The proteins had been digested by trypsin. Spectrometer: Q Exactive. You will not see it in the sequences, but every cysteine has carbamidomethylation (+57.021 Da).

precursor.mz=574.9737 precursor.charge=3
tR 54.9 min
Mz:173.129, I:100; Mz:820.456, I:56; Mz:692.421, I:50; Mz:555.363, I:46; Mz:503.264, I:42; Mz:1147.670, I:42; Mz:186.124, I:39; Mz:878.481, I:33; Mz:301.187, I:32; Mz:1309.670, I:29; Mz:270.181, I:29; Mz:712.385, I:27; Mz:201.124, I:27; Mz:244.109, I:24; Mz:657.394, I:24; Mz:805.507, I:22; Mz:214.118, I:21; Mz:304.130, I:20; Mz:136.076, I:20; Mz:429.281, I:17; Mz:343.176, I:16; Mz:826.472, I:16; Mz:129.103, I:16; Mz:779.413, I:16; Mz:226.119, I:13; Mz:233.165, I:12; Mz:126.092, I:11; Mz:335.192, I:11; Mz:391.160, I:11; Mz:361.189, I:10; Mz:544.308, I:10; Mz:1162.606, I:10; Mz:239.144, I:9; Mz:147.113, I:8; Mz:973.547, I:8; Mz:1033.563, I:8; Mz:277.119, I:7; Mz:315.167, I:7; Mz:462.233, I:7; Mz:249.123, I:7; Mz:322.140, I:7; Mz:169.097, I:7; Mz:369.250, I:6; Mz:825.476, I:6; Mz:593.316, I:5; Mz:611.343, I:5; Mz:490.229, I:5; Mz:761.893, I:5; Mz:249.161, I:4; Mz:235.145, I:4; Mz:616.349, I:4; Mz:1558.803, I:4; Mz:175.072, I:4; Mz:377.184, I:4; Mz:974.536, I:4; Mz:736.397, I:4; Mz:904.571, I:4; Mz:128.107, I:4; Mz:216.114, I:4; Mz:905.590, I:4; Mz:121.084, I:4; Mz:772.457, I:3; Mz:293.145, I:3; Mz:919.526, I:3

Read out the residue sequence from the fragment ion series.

The precursor has m/z 574.9737 and charge 3+, which gives a neutral mass of 1721.899 Da.

y series read C-terminus first; origin at water plus a proton (19.018):
y1 147.113: +128.095 = K
y3 301.187: +154.074 = maybe G + P; order not shown
y4 429.281: +128.094 = K
y5 544.308: +115.027 = D
y6 657.394: +113.086 = L/I
y7 820.456: +163.062 = Y
y8 919.526: +99.070 = V
y9 1033.563: +114.037 = N
y10 1162.606: +129.043 = E
y11 1309.670: +147.064 = F
How far from the last y ion to MH+? 413.24 = a stretch of undetermined residues

From the N-terminus, the b series, with one proton (1.007) as its origin:
b2 201.124: +200.117 = maybe L/I + S, or T + V; order not shown
b3 315.167: +114.043 = N

From b 315.167, y 1309.670 and the neutral mass: 99.08 = V

Combined: [200.117 Da]NVFENVYLDK[154.074 Da]K. These steps give only the mass of each gap. Any L could be I.

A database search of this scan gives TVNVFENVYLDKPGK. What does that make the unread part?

TV accounts for the 200.117 gap (calc. 200.116).
PG accounts for the 154.074 gap (calc. 154.074).
Calculated mass 1721.899 Da; observed 1721.899 Da.

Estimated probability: 0.99
Marked peaks:
ion	m/z
y(1)-H2O	129.10
Y immonium	136.08
y(1)	147.11
a(2)	173.13
y(2)-H2O	186.12
b(2)	201.12
y(3)	301.19
b(3)	315.17
internal NVF	361.19
internal NVY	377.18
internal FEN	391.16
y(4)	429.28
internal NVFE	490.23
y(5)	544.31
y(6)	657.39
y(13)++	761.89
y(7)	820.46
y(8)	919.53
y(9)	1033.56
y(10)	1162.61
y(11)	1309.67
b(14)-H2O	1558.80
Likely interfering peptide: GWVIHPLGLR, 2+, precursor 574.34. Ions: b(2) 244.11, b(3) 343.18, y(5) 555.36, b(5) 593.32, y(6) 692.42, y(7) 805.51, y(8) 904.57